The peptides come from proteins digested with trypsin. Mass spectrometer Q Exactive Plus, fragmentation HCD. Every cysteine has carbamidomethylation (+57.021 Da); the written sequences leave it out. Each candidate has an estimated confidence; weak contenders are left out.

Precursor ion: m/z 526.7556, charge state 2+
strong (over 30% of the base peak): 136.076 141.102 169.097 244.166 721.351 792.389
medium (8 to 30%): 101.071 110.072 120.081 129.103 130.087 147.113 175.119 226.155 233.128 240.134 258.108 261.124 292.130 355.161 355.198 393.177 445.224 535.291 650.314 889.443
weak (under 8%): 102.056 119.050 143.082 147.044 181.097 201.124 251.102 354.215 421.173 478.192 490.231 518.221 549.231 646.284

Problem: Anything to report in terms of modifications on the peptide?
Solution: No.

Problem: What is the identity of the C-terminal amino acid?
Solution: Lysine, K.

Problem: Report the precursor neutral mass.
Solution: With 1.00728 as the proton mass, (m/z − 1.00728) × 2 = 1051.497 Da.

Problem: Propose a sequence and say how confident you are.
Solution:
* YPAADYQPK - confident, 99%

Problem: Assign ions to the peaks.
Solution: 147.113 = y1; 244.166 = y2; 535.291 = y4; 650.314 = y5; 721.351 = y6; 792.389 = y7; 889.443 = y8; 445.224 = y8 2+; 261.124 = b2; 518.221 = b5; 129.103 = y1-H2O; 130.087 = y1-NH3; 226.155 = y2-H2O; 354.215 = y3-H2O; 355.198 = y3-NH3; 233.128 = a2; 490.231 = a5; 141.102 = int(PA-CO); 143.082 = int(AA); 169.097 = int(PA); 240.134 = int(PAA); 258.108 = int(AAD); 292.130 = int(YQ); 355.161 = int(PAAD); 421.173 = int(AADY); 478.192 = int(ADYQ); 646.284 = int(PAADYQ); 101.071 = immonium Q; 136.076 = immonium Y

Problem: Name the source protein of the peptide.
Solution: Uncharacterized protein (EDE11_1342, A0ABY2CG44, Methylomonas methanica), residues 27 to 35; the same sequence is also encoded elsewhere (other genes: 4).

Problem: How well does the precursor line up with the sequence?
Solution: Calculated m/z: 526.7560; error: -0.8 ppm.

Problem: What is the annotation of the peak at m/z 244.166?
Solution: That peak, m/z 244.166, is y2: the last 2 residues (PK), charge 1+.